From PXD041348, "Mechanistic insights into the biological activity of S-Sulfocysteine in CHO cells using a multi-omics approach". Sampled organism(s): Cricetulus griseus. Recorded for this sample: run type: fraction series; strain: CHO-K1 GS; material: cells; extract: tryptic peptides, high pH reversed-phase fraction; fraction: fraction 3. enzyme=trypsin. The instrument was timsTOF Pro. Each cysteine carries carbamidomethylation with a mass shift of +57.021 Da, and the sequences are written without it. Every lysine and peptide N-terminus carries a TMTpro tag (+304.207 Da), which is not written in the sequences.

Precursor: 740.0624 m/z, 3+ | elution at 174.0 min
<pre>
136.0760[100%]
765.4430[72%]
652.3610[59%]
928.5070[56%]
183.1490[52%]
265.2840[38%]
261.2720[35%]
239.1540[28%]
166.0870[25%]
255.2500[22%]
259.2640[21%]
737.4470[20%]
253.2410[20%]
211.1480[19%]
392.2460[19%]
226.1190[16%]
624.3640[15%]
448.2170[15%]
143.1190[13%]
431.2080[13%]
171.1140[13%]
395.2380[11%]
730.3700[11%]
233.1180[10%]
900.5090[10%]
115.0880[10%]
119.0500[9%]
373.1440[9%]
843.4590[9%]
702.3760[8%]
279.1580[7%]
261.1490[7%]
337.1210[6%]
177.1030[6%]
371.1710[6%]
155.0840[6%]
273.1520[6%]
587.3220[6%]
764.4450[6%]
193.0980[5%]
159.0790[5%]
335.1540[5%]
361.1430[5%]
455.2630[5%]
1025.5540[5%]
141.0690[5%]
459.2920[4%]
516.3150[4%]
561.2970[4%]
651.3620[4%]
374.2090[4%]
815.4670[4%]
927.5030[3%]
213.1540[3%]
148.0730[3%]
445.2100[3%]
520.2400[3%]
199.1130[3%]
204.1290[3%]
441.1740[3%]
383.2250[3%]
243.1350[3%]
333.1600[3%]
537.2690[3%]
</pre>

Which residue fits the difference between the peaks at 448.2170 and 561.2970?
Peak-to-peak difference 113.0800; matches leucine or isoleucine (L/I), residue mass 113.0841.

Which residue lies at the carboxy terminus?
Phenylalanine (F).

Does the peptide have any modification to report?
None to report.

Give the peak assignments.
{"136.0760": "imm Y", "143.1190": "internal GL-CO", "166.0870": "y1", "171.1140": "internal GL", "226.1190": "internal PQ", "243.1350": "internal EL", "374.2090": "internal PYL", "392.2460": "b1", "448.2170": "y4", "537.2690": "internal PYLY", "561.2970": "y5", "624.3640": "a3", "652.3610": "b3", "737.4470": "a4", "765.4430": "b4", "900.5090": "a5", "928.5070": "b5", "1025.5540": "b6"}

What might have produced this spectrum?
SPYLYPLYGLGELPQGF (99%)

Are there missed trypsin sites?
No site was missed.